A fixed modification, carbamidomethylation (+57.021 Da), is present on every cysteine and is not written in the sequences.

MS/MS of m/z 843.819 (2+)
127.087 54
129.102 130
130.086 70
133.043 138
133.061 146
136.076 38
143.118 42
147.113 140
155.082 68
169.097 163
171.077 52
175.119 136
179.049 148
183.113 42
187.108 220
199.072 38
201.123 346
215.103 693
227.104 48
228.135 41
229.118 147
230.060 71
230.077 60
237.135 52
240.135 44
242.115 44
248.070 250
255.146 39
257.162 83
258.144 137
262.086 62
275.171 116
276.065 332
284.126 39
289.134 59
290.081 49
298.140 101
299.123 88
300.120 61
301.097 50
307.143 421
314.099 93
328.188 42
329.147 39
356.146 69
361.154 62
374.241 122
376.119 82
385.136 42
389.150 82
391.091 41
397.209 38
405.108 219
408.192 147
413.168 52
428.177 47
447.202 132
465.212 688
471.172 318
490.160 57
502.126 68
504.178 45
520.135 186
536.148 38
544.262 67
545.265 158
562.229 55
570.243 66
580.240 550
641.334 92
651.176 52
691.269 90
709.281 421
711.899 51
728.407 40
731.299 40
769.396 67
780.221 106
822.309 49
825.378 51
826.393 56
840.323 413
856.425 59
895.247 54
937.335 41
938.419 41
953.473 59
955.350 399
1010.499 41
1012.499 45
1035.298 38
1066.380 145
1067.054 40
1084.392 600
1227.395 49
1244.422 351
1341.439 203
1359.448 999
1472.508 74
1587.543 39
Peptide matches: {"VDIN(+0.98)CEDMEDGTCK": "99%"}
Modifications: deamidation on N4
Formula: C64H103N17O30S3
Bond coverage: 12 of 13
Species: Homo sapiens
Neutral mass: 1685.623 Da
Peak annotations: 147.113: y1 +K | 307.143: y2 +C | 408.192: y3 +T | 465.212: y4 +G | 580.240: y5 +D | 709.281: y6 +E | 840.323: y7 +M | 955.350: y8 +D | 1084.392: y9 +E | 1244.422: y10 +C | 1359.448: y11 +N(+0.98) | 215.103: b2 +VD | 328.188: b3 +I | 129.102: y1-H2O | 130.086: y1-NH3 | 289.134: y2-H2O | 447.202: y4-H2O | 562.229: y5-H2O | 691.269: y6-H2O | 822.309: y7-H2O | 937.335: y8-H2O | 1066.380: y9-H2O | 1227.395: y10-NH3 | 1341.439: y11-H2O | 187.108: a2 | 201.123: int(DI-CO) | 229.118: int(DI) | 248.070: int(N(+0.98)C-CO) | 262.086: int(TC) | 276.065: int(N(+0.98)C) | 290.081: int(CE) | 376.119: int(EDM) | 389.150: int(IN(+0.98)C) | 405.108: int(N(+0.98)CE) | 504.178: int(DIN(+0.98)C) | 520.135: int(N(+0.98)CED) | 536.148: int(CEDM) | 133.043: imm. C(cam)

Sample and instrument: The sample originates from Homo sapiens. Recorded for this sample: clinical group: histologically normal; time: adult; material: gallbladder; extract: basic reversed-phase peptide fractionation; method: basic reversed-phase fractionation, LTQ Orbitrap Elite; fraction: 10. Protease for the digest: trypsin. Fragmentation was carried out by HCD.